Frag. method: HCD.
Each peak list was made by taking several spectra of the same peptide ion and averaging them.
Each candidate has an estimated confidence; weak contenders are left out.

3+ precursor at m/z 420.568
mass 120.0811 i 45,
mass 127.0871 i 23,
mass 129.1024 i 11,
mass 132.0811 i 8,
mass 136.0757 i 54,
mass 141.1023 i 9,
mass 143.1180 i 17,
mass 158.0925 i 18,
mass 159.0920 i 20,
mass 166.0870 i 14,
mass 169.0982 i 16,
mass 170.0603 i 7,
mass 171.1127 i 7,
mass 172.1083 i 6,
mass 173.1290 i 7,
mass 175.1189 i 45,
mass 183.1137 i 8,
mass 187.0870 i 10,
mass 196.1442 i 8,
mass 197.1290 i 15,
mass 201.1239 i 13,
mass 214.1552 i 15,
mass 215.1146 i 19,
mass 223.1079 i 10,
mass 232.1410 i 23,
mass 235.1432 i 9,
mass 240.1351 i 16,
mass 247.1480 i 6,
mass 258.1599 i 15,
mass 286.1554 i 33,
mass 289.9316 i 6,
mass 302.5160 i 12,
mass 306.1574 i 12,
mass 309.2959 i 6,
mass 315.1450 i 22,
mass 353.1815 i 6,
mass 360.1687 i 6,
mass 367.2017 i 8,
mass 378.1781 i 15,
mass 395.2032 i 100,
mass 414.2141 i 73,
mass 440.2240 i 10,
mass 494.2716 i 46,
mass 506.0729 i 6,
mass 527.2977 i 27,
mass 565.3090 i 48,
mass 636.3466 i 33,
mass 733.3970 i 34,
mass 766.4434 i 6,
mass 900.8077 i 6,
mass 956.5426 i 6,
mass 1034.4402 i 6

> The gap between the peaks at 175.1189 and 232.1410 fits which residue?
Gap: 57.0221 | Match: glycine (G) | Residue mass: 57.0215

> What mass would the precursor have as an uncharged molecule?
Result 1258.682 Da; calc: (m/z − 1.00728) × 3.

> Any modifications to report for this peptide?
No, nothing to report.

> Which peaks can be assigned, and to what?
[(175.1189, "y1"), (232.1410, "y2"), (395.2032, "y3"), (494.2716, "y4"), (565.3090, "y5"), (636.3466, "y6"), (733.3970, "y7"), (367.2017, "y7²⁺"), (286.1554, "b2"), (414.2141, "b3"), (527.2977, "b4"), (158.0925, "y1-NH3"), (215.1146, "y2-NH3"), (378.1781, "y3-NH3"), (258.1599, "a2"), (141.1023, "int(PA-CO)"), (143.1180, "int(AV-CO)"), (169.0982, "int(PA)"), (171.1127, "int(AV)"), (240.1351, "int(PAA)"), (315.1450, "int(WQ)"), (136.0757, "imm. Y"), (159.0920, "imm. W")]

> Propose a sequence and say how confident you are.
1. VWQLPAAVYGR: almost certain, 99%

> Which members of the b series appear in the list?
b2, b3 and b4.

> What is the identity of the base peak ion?
m/z 395.2032: y3, the last 3 residues (YGR), charge 1+.